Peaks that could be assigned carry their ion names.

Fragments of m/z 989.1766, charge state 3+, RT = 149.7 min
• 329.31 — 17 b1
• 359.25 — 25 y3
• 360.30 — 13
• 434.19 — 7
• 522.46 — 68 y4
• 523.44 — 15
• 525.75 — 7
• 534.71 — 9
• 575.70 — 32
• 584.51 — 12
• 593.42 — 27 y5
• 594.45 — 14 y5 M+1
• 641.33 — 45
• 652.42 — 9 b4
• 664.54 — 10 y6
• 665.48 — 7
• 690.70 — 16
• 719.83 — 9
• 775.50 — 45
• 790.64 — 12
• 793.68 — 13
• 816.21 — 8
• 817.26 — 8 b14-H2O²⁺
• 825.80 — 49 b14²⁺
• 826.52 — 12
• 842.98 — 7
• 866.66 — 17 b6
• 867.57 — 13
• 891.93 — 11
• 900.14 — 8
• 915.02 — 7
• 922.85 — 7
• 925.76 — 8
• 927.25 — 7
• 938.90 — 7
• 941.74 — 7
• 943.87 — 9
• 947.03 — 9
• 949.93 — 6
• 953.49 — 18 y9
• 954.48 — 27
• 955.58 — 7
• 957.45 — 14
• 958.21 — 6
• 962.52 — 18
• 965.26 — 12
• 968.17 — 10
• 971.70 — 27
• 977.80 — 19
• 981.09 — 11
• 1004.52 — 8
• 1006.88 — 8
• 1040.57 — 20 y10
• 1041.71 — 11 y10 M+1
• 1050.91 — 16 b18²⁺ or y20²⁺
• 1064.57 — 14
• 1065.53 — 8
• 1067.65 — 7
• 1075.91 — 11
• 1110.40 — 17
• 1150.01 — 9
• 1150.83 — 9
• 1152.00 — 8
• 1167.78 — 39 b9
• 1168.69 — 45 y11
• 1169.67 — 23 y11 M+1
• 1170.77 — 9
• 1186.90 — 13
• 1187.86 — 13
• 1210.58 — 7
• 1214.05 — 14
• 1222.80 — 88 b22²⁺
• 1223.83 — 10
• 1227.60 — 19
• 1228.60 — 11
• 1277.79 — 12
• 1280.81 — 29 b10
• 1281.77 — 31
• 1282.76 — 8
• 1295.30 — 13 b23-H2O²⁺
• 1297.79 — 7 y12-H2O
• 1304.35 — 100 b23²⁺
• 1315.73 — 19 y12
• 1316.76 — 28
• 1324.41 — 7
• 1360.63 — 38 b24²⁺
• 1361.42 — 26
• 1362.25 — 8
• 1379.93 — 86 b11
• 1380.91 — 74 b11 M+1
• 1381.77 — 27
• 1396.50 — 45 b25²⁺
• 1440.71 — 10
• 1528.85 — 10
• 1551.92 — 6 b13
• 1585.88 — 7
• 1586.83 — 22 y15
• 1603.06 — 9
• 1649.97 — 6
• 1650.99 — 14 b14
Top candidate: [+229.1629]-VPPETIDSVIVGN[+0.9840]VM[+15.9949]QSSSDAAYLAR [0.35] / [+229.1629]-VPPETIDSVIVGNVM[+15.9949]Q[+0.9840]SSSDAAYLAR [0.20]
The fragments leave the site open.
Observed mass: 2964.508 Da

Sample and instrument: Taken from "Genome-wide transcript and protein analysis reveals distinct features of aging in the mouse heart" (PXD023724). Derived from Mus musculus. Proteolytic enzyme: trypsin. Fragmentation was carried out by CID, with Orbitrap Fusion as the instrument. Expect fragment mass errors of up to 0.5 m/z.